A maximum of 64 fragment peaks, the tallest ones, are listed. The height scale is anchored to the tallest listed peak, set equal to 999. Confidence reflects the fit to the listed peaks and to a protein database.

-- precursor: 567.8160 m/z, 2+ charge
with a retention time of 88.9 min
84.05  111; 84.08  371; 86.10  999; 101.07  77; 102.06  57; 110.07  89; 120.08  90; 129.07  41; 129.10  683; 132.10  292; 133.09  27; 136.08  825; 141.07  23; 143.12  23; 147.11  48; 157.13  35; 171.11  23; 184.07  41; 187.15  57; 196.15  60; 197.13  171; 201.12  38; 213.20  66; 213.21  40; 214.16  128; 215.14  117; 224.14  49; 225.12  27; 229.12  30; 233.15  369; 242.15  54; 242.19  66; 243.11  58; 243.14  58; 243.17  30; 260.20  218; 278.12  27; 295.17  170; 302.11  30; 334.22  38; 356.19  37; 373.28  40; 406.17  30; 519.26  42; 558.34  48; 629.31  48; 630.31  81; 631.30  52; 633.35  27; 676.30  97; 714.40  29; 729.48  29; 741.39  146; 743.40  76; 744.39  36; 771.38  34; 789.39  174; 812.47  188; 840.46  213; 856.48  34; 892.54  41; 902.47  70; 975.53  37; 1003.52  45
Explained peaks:
86.10,immonium L/I
84.08,immonium K-NH3
233.15,y2
132.10,y1
789.39,b7
215.14,y2-H2O
84.05,immonium E-H2O
676.30,b6
902.47,b8
102.06,immonium E
1003.52,b9
975.53,a9
771.38,b7-H2O
Possible identities:
1. KEAMTDIITL [0.90]
Mods: none
Theoretical neutral mass: 1133.6002 Da
Neutral mass: 1133.617 Da
Residues the ladder does not order: K1-D6

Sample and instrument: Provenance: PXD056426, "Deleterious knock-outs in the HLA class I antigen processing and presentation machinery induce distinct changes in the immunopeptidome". Origin (species): Homo sapiens. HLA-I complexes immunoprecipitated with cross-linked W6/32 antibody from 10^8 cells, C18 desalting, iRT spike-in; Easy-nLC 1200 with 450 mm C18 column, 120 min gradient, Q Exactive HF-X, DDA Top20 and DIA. There was no protease digestion in this experiment. Fragmented using HCD.